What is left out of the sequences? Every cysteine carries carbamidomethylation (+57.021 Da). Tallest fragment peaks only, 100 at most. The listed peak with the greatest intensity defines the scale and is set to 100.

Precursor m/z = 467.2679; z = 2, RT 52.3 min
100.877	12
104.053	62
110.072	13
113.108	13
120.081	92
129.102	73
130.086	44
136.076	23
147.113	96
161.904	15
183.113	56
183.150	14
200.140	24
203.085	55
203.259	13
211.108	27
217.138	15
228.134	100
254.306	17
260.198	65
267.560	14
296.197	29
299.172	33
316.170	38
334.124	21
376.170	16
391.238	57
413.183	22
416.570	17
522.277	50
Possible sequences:
1. LNLAMMLK - firm
Precursor mass error: +2.7 ppm; Matched intensity: 67%; Cleavages seen: 5 of 7; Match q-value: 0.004; Observed mass: 932.521 Da; Residues the ladder does not order: L1-N2, L3-A4
Fragment annotation:
- immonium M, 104.053
- y1-H2O, 129.102
- y1-NH3, 130.086
- y1, 147.113
- a2, 200.140
- int AM, 203.085
- b2-NH3, 211.108
- b2, 228.134
- y2, 260.198
- int NLA, 299.172
- int LAM, 316.170
- int AMM, 334.124
- int MML, 376.170
- y3, 391.238
- y4, 522.277

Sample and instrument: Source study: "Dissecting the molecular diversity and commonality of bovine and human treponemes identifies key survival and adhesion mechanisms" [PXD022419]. Conditions of this sample: organism: Treponema pedis; material: cell pellet. Digestion of the proteins employed trypsin. Tandem mass spectra were obtained on Q Exactive.